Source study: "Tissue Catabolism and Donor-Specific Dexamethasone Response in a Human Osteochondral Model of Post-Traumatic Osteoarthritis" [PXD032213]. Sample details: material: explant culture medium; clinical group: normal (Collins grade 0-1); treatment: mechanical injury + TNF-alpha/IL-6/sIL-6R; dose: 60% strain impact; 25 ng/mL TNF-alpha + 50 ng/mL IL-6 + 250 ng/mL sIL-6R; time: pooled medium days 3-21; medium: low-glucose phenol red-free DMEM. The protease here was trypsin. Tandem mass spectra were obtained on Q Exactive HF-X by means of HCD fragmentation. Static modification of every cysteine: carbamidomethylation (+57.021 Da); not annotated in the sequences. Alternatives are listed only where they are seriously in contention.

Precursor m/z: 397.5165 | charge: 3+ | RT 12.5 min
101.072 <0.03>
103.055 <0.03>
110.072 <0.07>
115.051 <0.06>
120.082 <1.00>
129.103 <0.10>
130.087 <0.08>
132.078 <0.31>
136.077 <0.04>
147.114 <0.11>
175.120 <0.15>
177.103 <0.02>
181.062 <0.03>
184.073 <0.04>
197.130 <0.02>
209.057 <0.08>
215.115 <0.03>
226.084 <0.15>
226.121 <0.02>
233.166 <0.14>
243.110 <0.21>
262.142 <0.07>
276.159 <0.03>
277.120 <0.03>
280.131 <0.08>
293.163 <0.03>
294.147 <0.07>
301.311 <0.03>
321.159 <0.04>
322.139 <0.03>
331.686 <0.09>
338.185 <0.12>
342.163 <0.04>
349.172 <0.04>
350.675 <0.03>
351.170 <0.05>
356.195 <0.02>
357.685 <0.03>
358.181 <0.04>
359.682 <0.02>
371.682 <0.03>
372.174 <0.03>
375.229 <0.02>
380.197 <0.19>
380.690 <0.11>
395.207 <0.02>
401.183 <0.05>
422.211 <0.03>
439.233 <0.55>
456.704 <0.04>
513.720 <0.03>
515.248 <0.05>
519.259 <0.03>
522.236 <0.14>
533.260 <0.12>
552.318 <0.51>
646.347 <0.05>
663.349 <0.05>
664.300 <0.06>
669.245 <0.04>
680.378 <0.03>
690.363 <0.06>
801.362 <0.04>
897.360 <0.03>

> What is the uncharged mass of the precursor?
1189.528 Da [(m/z − 1.00728) × 3].

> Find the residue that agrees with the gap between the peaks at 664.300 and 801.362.
The spacing comes out at 137.062. That corresponds to histidine (H), residue mass 137.059.

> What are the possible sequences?
FGGQHCEIDK
How sure: confident

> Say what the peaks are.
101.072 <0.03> Q immonium
103.055 <0.03> ?
110.072 <0.07> H immonium
115.051 <0.06> ?
120.082 <1.00> F immonium
129.103 <0.10> y1-H2O
130.087 <0.08> y1-NH3
132.078 <0.31> ?
136.077 <0.04> ?
147.114 <0.11> y1
175.120 <0.15> ?
177.103 <0.02> a2
181.062 <0.03> ?
184.073 <0.04> ?
197.130 <0.02> ?
209.057 <0.08> ?
215.115 <0.03> ?
226.084 <0.15> ?
226.121 <0.02> ?
233.166 <0.14> ?
243.110 <0.21> internal-GGQ
262.142 <0.07> y2
276.159 <0.03> ?
277.120 <0.03> ?
280.131 <0.08> ?
293.163 <0.03> ?
294.147 <0.07> ?
301.311 <0.03> ?
321.159 <0.04> ?
322.139 <0.03> ?
331.686 <0.09> ?
338.185 <0.12> ?
342.163 <0.04> ?
349.172 <0.04> ?
350.675 <0.03> ?
351.170 <0.05> ?
356.195 <0.02> ?
357.685 <0.03> ?
358.181 <0.04> ?
359.682 <0.02> ?
371.682 <0.03> ?
372.174 <0.03> ?
375.229 <0.02> y3
380.197 <0.19> ?
380.690 <0.11> ?
395.207 <0.02> ?
401.183 <0.05> y6 2+
422.211 <0.03> ?
439.233 <0.55> ?
456.704 <0.04> y7-NH3 2+
513.720 <0.03> y9-NH3 2+
515.248 <0.05> ?
519.259 <0.03> ?
522.236 <0.14> y9 2+
533.260 <0.12> ?
552.318 <0.51> ?
646.347 <0.05> ?
663.349 <0.05> ?
664.300 <0.06> y5
669.245 <0.04> ?
680.378 <0.03> ?
690.363 <0.06> ?
801.362 <0.04> y6
897.360 <0.03> ?

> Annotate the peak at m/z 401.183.
The peak at m/z 401.183 belongs to y6 2+, i.e. the last 6 residues (HCEIDK), charge 2+.

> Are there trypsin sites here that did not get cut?
It has none.